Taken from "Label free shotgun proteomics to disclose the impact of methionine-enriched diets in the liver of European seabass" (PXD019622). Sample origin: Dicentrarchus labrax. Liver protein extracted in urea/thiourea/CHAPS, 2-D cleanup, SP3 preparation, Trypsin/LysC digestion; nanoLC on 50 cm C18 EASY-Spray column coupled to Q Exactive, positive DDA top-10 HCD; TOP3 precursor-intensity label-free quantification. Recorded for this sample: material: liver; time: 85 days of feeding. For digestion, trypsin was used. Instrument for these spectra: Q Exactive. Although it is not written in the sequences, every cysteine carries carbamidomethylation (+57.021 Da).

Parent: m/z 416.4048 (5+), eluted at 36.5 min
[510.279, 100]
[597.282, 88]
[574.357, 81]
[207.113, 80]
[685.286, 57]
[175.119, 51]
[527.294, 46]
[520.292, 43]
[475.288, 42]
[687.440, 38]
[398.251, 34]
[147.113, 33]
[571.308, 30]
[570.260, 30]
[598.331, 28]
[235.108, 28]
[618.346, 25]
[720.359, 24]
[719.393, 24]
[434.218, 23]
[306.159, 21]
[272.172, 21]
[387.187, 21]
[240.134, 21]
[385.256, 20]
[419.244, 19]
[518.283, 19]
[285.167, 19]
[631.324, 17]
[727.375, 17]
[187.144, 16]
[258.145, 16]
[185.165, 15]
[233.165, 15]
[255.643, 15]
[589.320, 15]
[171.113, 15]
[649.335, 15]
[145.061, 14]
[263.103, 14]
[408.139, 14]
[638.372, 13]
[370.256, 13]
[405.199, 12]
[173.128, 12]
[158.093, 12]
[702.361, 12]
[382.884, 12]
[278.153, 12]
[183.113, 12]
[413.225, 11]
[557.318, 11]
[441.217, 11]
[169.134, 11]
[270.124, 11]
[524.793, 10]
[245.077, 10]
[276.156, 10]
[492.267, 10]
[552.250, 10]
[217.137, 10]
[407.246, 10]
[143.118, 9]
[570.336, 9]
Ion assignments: 510.279: y4, 207.113: y3++, 175.119: y1, 255.643: y4++, 638.372: y5, 158.093: y1-NH3, 413.225: y3, 492.267: y4-H2O
Proposed sequence: LNAMYDHTM[Oxidation]YALKPTHR 0.50 or LNAM[Oxidation]YDHTMYALKPTHR 0.35
Positional isomers that this scan does not fully resolve.
Source protein: Flavin-containing monooxygenase (LOC127350568, A0A8C4DID8)
Protein's organism: Dicentrarchus labrax
Measured neutral mass: 2076.988 Da